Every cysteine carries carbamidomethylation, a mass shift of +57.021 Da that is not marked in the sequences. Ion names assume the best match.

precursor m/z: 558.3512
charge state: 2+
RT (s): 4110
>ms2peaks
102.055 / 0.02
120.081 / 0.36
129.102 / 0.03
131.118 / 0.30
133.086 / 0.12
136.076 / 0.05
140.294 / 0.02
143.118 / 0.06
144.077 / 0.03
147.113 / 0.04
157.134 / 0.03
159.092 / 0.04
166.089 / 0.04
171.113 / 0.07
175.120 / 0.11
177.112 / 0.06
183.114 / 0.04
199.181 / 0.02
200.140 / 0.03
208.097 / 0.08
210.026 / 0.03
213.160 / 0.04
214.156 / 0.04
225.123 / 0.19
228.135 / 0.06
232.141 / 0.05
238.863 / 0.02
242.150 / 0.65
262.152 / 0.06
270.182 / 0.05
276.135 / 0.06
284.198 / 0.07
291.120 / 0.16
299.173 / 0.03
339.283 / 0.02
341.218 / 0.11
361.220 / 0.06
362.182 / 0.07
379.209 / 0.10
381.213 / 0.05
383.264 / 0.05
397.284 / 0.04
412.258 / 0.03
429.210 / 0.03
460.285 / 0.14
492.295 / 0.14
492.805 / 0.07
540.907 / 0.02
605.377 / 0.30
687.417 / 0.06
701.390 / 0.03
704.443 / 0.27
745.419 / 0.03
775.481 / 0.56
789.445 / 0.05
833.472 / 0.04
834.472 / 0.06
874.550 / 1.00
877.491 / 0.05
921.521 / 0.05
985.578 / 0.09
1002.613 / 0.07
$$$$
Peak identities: 175.120 is y1 +R, 232.141 is y2 +G, 379.209 is y3 +F, 492.295 is y4 +I, 605.377 is y5 +L, 704.443 is y6 +V, 775.481 is y7 +A, 874.550 is y8 +V, 1002.613 is y9 +Q, 242.150 is b2 +IQ, 341.218 is b3 +V, 412.258 is b4 +A, 362.182 is y3-NH3, 687.417 is y6-NH3, 985.578 is y9-NH3, 225.123 is b2-NH3, 214.156 is a2, 143.118 is int(VA-CO), 171.113 is int(VA), 200.140 is int(QV-CO), 213.160 is int(VL), 228.135 is int(QV), 270.182 is int(VAV), 284.198 is int(AVL), 299.173 is int(QVA), 383.264 is int(VAVL), 397.284 is int(AVLI), 120.081 is immonium F
Best candidate: IQVAVLIFGR (prob. 0.99)
Formula: C53H90N14O12
Precursor error: +1.4 ppm
Backbone bonds with an ion: 9 of 9
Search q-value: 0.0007
Measured neutral mass: 1114.688 Da

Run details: The digest was prepared with trypsin.